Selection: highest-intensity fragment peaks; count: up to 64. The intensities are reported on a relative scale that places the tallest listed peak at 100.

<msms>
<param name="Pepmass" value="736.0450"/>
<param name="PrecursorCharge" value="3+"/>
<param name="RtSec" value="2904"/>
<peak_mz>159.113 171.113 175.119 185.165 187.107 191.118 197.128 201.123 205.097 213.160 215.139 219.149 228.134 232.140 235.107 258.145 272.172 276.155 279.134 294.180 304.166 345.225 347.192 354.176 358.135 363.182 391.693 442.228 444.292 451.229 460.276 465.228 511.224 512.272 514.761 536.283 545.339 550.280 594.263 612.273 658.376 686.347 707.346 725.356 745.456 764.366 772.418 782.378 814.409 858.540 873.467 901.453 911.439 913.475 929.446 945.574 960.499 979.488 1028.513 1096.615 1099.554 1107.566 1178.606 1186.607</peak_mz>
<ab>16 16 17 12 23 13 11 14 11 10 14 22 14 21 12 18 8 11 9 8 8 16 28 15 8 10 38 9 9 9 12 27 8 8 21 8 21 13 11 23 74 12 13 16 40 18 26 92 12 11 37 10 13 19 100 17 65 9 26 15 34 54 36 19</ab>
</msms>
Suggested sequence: HSQGTTIGFVAFSTNPTLAEK [firm]
Chemical formula: C98H152N26O32; Mass error: +3.0 ppm; Backbone bonds with an ion: 14 of 20; Observed mass: 2205.113 Da
Explained peaks: 171.113: internal-IG, 197.128: internal-TI-H2O, 205.097: internal-GF, 215.139: internal-TI, 235.107: internal-FS, 258.145: y2-H2O, 276.155: y2, 304.166: internal-GFV, 347.192: y3, 354.176: b7-H2O++, 363.182: b7++, 391.693: b8++, 460.276: y4, 465.228: b9++, 511.224: b5, 512.272: internal-PTLAE, 514.761: b10++, 550.280: b11++, 594.263: b6-H2O, 612.273: b6, 658.376: y6, 707.346: b7-H2O, 725.356: b7, 764.366: b8-H2O, 772.418: y7, 782.378: b8, 873.467: y8, 901.453: a9, 911.439: b9-H2O, 929.446: b9, 960.499: y9, 1028.513: b10, 1099.554: b11, 1107.566: y10, 1178.606: y11

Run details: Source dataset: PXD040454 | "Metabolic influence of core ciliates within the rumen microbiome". Taxon: Capra hircus. Sample conditions: material: rumen fluid. Digested with trypsin. The instrument was Q Exactive HF.